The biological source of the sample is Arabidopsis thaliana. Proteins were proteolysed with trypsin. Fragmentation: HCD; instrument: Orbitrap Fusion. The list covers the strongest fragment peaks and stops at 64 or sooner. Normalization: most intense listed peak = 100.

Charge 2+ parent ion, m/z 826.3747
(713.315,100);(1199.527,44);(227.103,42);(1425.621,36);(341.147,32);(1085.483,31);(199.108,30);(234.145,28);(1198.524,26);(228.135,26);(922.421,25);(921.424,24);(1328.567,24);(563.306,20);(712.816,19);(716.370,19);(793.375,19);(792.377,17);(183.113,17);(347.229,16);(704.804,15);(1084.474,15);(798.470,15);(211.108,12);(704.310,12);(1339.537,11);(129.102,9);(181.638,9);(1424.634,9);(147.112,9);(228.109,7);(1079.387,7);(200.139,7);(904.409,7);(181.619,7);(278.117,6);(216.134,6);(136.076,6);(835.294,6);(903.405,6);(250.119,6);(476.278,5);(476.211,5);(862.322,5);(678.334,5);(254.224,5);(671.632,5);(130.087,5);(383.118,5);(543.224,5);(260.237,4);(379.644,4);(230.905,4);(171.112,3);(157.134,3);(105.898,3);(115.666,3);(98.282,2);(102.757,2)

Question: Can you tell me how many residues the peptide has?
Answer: Length: 14 residues.

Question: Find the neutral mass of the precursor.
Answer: From (m/z − 1.00728) × 2 we get 1650.735 Da.

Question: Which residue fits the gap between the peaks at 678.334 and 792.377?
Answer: A residue mass of 114.043, that of asparagine (N), matches the observed gap of 114.043.

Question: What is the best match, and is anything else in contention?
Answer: LNPENYENDSELSK (almost certain)

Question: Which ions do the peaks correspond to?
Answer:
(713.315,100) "b6-H2O";(1199.527,44) "?";(227.103,42) "internal-PE";(1425.621,36) "?";(341.147,32) "internal-NPE";(1085.483,31) "?";(199.108,30) "internal-PE-CO";(234.145,28) "y2";(1198.524,26) "y10";(228.135,26) "b2";(922.421,25) "y8 13C";(921.424,24) "y8";(1328.567,24) "?";(563.306,20) "y5";(712.816,19) "y12++";(716.370,19) "?";(793.375,19) "?";(792.377,17) "y7";(183.113,17) "?";(347.229,16) "y3";(704.804,15) "?";(1084.474,15) "y9";(798.470,15) "?";(211.108,12) "b2-NH3";(704.310,12) "y12-NH3++";(1339.537,11) "?";(129.102,9) "y1-H2O";(181.638,9) "?";(1424.634,9) "y12";(147.112,9) "y1";(228.109,7) "?";(1079.387,7) "?";(200.139,7) "a2";(904.409,7) "y8-H2O 13C";(181.619,7) "?";(278.117,6) "internal-NY";(216.134,6) "y2-H2O";(136.076,6) "Imm-Y";(835.294,6) "?";(903.405,6) "y8-H2O";(250.119,6) "internal-NY-CO";(476.278,5) "y4";(476.211,5) "?";(862.322,5) "?";(678.334,5) "y6";(254.224,5) "?";(671.632,5) "?";(130.087,5) "y1-NH3";(383.118,5) "?";(543.224,5) "?";(260.237,4) "?";(379.644,4) "?";(230.905,4) "?";(171.112,3) "?";(157.134,3) "?";(105.898,3) "?";(115.666,3) "?";(98.282,2) "?";(102.757,2) "?"

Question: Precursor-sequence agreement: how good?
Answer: The calculated m/z is 826.3759, so the error is -1.5 ppm.

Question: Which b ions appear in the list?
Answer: b2.

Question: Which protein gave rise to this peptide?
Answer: Acireductone dioxygenase 4 (ARD4, Q8H185), residues 42 to 55; the same sequence is also encoded elsewhere (other genes: 2).